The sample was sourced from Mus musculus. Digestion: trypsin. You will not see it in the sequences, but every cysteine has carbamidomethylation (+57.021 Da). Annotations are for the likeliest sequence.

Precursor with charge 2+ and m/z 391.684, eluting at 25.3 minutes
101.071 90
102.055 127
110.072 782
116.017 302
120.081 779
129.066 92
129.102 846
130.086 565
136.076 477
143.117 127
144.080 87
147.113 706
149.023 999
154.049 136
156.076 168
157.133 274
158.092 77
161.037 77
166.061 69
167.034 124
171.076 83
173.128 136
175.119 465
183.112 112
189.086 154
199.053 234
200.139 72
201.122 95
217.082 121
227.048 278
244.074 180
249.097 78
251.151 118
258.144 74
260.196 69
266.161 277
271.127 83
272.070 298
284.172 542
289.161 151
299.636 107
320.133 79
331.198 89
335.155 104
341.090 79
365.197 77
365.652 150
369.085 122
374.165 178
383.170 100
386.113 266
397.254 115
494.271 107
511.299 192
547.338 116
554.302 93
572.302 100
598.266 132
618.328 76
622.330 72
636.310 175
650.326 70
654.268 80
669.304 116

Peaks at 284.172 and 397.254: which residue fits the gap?
They sit 113.082 apart, and that matches leucine or isoleucine (L/I) (residue mass 113.084).

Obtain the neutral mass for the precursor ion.
Using (m/z − 1.00728) × 2, the mass is 781.353 Da.

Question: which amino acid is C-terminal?
The residue is lysine (K).

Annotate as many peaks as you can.
y1 +K 147.113, y2 +H 284.172, y3 +I 397.254, y5 +GG 511.299, b2 +[-17.0265]-QC 272.070, b4 +GG 386.113, y1-H2O 129.102, y1-NH3 130.086, y2-H2O 266.161, y5-NH3 494.271, b4-NH3 369.085, a2 244.074, p-NH3^2 383.170, immonium Q 101.071, immonium H 110.072

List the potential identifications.
[-17.0265]-QCGGIHK (98%)

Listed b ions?
b2 and b4.

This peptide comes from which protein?
Unknown protein (unknown, Q62488), residues 11 to 17.